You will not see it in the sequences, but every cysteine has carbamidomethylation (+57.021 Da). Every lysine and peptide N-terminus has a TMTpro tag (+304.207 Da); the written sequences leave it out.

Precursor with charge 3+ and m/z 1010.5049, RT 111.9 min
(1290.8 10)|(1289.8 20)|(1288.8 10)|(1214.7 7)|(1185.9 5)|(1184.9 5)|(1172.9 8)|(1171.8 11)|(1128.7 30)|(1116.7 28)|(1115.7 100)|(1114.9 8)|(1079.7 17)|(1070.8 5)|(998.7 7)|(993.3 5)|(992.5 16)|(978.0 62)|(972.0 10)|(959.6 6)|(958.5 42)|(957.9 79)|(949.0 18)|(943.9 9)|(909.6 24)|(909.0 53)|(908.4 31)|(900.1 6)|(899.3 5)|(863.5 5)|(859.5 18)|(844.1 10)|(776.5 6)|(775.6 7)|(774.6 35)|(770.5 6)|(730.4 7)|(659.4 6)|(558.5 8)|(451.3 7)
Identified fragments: 451.3 [y1], 774.6 [y4], 1115.7 [y7], 558.5 [y7++], 1214.7 [y8], 844.1 [b13++], 908.4 [b14++], 957.9 [b15++], 1070.8 [b17++], 1128.7 [b18++], 730.4 [b12-H3PO4++], 770.5 [b12-H2O++], 859.5 [b14-H3PO4++], 949.0 [b15-H2O++], 1079.7 [b18-H3PO4++], 1184.9 [b20-H3PO4++], 978.0 [p-H3PO4+++], 775.6 [y4 13C], 1116.7 [y7 13C]
First choice: VS(ph)GDSSHTETTAEEVPEDPLLK
Est. probability: 0.25
Alternatives: VSGDS(ph)SHTETTAEEVPEDPLLK [0.25]; VSGDSS(ph)HTETTAEEVPEDPLLK [0.20]; VSGDSSHTETT(ph)AEEVPEDPLLK [0.05]
Observed mass: 3028.493 Da

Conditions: Source species: Homo sapiens. Sample details: strain: HEK293A; material: cells; extract: streptavidin pulldown of biotinylated proteins; multiplexed conditions: Galphaq(Q209L)-TurboID, Galphaq(wild type)-TurboID, TurboID-CaaX control. Protease used: trypsin. Note that the data were acquired on Orbitrap Fusion with CID fragmentation. Fragment masses are of low resolution, good to about 0.5 m/z.